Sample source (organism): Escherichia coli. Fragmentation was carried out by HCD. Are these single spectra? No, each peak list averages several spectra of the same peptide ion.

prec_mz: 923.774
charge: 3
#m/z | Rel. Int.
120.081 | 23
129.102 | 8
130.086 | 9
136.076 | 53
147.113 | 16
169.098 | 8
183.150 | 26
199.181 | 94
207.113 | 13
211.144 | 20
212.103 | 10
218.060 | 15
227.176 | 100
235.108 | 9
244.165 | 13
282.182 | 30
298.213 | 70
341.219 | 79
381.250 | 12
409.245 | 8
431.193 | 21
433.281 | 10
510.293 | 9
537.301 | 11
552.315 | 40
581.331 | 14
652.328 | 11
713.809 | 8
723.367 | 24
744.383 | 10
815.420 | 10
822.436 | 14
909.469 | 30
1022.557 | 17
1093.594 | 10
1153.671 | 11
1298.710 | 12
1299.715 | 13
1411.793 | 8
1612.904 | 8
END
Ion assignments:
y6	744.383
y7	815.420
imm(F)	120.081
Candidate: Q[-17.0265]FHEANNM[+15.9949]TDALAALSAAVAAQLPC[+57.0215]R, 0.60; else TIVSDGKPQTDNDTGMISYKDANGNK, 0.15; else anything else, 0.25
More than one peptide fits the precursor and some of the fragments.